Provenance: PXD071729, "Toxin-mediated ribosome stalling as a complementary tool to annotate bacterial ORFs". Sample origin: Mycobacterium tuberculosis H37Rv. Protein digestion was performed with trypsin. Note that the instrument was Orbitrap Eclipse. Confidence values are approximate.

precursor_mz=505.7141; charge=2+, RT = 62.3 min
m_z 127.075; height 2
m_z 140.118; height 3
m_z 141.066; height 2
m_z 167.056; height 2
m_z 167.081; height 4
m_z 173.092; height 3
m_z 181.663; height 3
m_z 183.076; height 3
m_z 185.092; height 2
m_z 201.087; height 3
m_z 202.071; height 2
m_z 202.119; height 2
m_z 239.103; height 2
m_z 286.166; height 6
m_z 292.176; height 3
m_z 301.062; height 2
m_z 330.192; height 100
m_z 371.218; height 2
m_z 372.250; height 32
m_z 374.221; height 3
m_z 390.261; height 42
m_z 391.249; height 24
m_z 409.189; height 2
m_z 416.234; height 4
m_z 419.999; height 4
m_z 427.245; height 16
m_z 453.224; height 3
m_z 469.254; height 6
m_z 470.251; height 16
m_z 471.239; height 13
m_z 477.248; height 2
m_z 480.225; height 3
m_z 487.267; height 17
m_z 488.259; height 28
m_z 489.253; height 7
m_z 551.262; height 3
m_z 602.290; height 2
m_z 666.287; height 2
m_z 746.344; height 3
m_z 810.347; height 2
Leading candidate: EAGSDAASM(ox)R
Certainty: probable
Modified residues: oxidation on M9
Molecular formula: C37H63N13O18S
Intensity explained: 12%
Organism: Mycobacterium tuberculosis
Residues the ladder does not order: E1-A2, G3-S4, S8-R10
Peak assignments: 487.267 [y(5)-CH4SO]; 551.262 [y(5)]; 480.225 [y(4)]; 201.087 [b(2)]; 173.092 [a(2)]; 746.344 [y(8)-CH4SO]; 183.076 [b(2)-H2O]; 409.189 [y(3)]; 810.347 [y(8)]; 602.290 [y(6)-CH4SO]; 666.287 [y(6)]